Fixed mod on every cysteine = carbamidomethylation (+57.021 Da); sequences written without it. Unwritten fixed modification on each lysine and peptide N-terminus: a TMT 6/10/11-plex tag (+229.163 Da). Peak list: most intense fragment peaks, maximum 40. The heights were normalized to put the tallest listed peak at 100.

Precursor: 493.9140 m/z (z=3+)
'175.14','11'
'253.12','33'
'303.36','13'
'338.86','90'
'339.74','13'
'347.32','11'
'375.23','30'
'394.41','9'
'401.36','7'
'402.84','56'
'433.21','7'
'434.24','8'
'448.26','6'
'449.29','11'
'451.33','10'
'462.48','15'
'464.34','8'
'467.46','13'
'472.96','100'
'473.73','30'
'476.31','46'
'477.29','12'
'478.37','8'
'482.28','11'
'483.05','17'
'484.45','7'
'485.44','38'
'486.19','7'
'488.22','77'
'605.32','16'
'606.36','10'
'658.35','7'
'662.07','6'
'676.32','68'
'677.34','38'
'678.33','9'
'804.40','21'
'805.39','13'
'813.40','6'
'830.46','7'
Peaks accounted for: 175.14 -> y_1, 338.86 -> y_6(2+), 605.32 -> b_3, 303.36 -> b_3(2+), 451.33 -> b_6(2+), 449.29 -> a_2, 402.84 -> y_7(2+) or b_5(2+), 676.32 -> y_6 or b_4, 804.40 -> y_7 or b_5, 488.22 -> precursor-H2O(3+)
Assignment: SCQAQPTTMAR (prob. 0.98)
Mods: only the fixed ones
Explained intensity: 41%
Backbone bonds with an ion: 4 of 10
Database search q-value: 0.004
Neutral mass: 1478.720 Da

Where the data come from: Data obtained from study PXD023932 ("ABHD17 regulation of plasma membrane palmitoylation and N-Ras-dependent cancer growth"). Sample organism: Homo sapiens. The sample: strain: OCI-AML3; material: cells. Cleaved with trypsin. Precursor fragmentation: CID. Fragment m/z values are accurate only to about 0.5.